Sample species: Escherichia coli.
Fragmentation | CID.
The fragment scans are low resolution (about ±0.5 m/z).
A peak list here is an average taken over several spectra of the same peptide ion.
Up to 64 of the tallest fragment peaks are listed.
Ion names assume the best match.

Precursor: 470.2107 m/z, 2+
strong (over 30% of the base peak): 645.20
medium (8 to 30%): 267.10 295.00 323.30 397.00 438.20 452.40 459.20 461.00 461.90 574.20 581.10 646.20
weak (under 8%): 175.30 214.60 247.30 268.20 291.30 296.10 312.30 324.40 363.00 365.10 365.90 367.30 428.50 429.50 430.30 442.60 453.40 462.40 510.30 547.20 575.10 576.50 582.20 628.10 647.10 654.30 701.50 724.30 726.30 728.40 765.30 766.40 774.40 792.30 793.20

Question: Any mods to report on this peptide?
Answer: Yes, namely oxidation on M5.

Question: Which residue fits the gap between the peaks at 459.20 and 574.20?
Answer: Taking the difference yields 115.00, in agreement with aspartate (D), residue mass 115.03.

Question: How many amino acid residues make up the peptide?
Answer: Residues: 7.

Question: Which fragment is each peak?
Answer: a2 = 267.10, b2 = 295.00, y2 = 312.30, y5^2+ = 323.30, y6^2+ = 397.00, y3 = 459.20, prec-H2O^2+ = 461.00, y4 = 574.20, y4 M+1 = 575.10, y5 = 645.20, y5 M+1 = 646.20, b6 = 765.30, b6 M+1 = 766.40, y6 = 792.30, y6 M+1 = 793.20

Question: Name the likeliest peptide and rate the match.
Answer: FFADM[+15.9949]HR (prob. 99%)

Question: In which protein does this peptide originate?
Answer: Oxygen-insensitive NAD(P)H nitroreductase (nfsB, P38489), residues 123 to 129.